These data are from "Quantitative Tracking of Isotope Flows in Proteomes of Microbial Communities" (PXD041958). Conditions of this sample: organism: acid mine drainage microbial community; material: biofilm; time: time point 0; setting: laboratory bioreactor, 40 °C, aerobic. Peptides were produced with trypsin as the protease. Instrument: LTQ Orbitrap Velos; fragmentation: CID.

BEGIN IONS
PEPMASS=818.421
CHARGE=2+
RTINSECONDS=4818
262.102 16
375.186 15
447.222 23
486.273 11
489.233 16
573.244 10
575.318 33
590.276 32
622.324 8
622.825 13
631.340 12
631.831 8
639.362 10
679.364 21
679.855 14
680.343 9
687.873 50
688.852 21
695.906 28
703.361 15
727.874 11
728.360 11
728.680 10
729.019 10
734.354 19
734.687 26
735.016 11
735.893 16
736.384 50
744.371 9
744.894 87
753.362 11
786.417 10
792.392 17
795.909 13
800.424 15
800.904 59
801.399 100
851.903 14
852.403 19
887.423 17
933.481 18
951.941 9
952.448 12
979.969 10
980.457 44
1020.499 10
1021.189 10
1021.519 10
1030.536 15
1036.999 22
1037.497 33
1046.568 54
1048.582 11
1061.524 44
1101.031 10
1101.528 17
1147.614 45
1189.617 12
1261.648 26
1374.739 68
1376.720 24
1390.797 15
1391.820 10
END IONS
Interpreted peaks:
m/z 262.10: y2
m/z 375.19: y3
m/z 447.22: b4
m/z 489.23: y4
m/z 575.32: b5
m/z 590.28: y5
m/z 622.32: b11-H2O(2+)
m/z 622.83: b11-H2O(2+) iso1
m/z 679.36: b12-NH3(2+)
m/z 687.87: b12(2+)
m/z 703.36: y6
m/z 735.89: b13-H2O(2+)
m/z 736.38: b13-NH3(2+)
m/z 744.89: b13(2+)
m/z 933.48: b8
m/z 1046.57: b9
m/z 1061.52: y9
m/z 1147.61: b10
m/z 1189.62: y10
m/z 1261.65: b11
m/z 1374.74: b12
Peptide matches:
- FLGEKPFNLTNLNE [0.98]
Modifications: none; Elemental formula: C75H114N18O23; Explained intensity: 46%; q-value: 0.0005; Measured neutral mass: 1634.827 Da